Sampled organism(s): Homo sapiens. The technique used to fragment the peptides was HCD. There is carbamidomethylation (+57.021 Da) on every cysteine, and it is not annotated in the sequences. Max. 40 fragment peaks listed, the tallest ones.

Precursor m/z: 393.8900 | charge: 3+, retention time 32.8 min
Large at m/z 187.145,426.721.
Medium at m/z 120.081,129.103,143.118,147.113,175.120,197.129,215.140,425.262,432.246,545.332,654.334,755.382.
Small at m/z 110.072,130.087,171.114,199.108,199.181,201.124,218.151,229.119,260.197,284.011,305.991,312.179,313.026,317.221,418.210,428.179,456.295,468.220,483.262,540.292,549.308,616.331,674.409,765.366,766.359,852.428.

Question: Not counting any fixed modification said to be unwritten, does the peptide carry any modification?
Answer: None to report.

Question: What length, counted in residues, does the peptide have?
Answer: It has 10 residues.

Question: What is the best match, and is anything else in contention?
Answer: TLLPTNDIHR (high, 99%)

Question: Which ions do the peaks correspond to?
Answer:
  175.120 y1
  312.179 y2
  425.262 y3
  540.292 y4
  654.334 y5
  852.428 y7
  426.721 y7++
  483.262 y8++
  215.140 b2
  418.210 y7-NH3++
  197.129 b2-H2O
  187.145 a2
  171.114 int(PT-CO)
  199.108 int(PT)
  201.124 int(DI-CO)
  229.119 int(DI)
  428.179 int(PTND)
  110.072 immonium H

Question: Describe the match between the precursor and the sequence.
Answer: Compared with the calculated m/z (393.8875), the error amounts to +6.3 ppm.